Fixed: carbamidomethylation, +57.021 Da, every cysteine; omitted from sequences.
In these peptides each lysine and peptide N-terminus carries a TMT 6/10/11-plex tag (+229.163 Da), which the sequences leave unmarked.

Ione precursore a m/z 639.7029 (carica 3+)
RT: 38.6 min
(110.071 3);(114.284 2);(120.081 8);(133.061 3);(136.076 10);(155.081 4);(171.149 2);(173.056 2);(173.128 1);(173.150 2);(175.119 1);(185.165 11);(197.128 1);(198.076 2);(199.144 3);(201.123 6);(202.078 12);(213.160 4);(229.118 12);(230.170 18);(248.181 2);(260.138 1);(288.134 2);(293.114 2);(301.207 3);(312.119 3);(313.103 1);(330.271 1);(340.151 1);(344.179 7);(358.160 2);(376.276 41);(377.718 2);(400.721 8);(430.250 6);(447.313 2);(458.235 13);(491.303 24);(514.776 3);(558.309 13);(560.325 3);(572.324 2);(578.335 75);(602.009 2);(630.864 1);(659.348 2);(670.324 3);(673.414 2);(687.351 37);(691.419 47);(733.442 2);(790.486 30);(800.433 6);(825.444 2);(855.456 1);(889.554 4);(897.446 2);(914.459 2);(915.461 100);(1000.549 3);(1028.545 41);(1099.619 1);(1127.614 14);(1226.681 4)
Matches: {"AEQELDLVVISDK": 0.99}
Calculated mass: 1916.0872 Da
Explained intensity: 82%
Backbone bonds with an ion: 12 of 12
Source protein: Translation initiation factor IF-3 (infC, A0A1Z3W0L9)
Residues: 53-65
Peptide ends: one end was not made by the enzyme
Order not shown by the fragments: none
Assignments: {"int(VV-28)": 171.149, "int(IS-28)": 173.128, "int(LV-28)": 185.165, "int(VV)": 199.144, "int(IS)": 201.123, "int(LV)": 213.160, "int(LD)": 229.118, "whole tag": 230.170, "b1": 301.207, "int(ELD-18)": 340.151, "int(ELD)": 358.160, "y1": 376.276, "b2": 430.250, "y2": 491.303, "b3": 558.309, "y3-18": 560.325, "y3": 578.335, "b4-17": 670.324, "y4-18": 673.414, "b4": 687.351, "y4": 691.419, "y5": 790.486, "b5": 800.433, "y6": 889.554, "b6-18": 897.446, "b6": 915.461, "a7": 1000.549, "b7": 1028.545, "a8": 1099.619, "b8": 1127.614, "b9": 1226.681}

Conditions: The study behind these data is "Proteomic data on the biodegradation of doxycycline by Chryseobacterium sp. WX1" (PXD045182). The analysed material came from Chryseobacterium sp. P567. Recorded for this sample: strain: WX1; material: cells; time: 24 h; medium: doxycycline degradation medium. Digestion: trypsin. Measured on Orbitrap Exploris 480 (HCD).